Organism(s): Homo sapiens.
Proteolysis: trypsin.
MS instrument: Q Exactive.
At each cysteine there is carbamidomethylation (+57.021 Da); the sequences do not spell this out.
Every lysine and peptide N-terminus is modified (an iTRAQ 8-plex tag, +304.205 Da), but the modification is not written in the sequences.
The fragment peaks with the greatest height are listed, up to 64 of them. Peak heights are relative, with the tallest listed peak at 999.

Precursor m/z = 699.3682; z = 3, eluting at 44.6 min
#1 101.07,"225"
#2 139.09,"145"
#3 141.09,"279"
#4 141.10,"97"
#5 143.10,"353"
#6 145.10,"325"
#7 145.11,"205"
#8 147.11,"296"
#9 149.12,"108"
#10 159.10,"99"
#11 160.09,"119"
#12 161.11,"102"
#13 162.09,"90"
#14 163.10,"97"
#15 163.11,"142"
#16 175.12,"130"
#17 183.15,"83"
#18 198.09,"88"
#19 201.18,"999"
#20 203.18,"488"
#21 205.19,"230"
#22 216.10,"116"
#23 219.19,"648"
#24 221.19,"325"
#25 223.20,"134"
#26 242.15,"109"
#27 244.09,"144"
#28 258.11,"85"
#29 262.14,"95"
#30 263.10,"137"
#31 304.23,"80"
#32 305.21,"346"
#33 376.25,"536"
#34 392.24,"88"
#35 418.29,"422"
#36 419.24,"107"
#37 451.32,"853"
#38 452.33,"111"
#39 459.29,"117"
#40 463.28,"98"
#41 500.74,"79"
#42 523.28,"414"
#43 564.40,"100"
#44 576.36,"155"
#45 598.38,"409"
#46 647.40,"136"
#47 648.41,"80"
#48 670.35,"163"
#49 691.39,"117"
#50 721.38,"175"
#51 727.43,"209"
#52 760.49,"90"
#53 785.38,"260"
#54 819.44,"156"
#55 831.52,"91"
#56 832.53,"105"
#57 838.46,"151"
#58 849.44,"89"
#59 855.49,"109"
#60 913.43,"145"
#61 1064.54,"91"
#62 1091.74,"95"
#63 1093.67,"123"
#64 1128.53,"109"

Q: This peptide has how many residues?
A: 12 residues in total.

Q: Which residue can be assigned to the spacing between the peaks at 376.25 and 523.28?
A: That is a gap of 147.03, so it matches methionine (M) with oxidation (residue mass 147.04).

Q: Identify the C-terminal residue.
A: K, that is, lysine.

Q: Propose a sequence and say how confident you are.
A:
1. AM(ox)FDQSQIQEFK: 99%

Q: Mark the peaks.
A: 451.32 y1 | 376.25 b1 | 523.28 b2 | 598.38 y2 | 305.21 tag ion | 785.38 b4 | 101.07 imm(Q) | 727.43 y3 | 721.38 b4-CH4SO | 670.35 b3 | 838.46 y4-NH3 | 913.43 b5 | 459.29 b2-CH4SO | 1128.53 b7 | 419.24 y4-H2O²⁺ | 849.44 b5-CH4SO

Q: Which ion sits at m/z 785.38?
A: m/z 785.38, ion b4, the first 4 residues (AMFD), charge 1+.

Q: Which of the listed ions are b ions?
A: b1, b2, b3, b4, b5 and b7.

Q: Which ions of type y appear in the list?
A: y1, y2 and y3.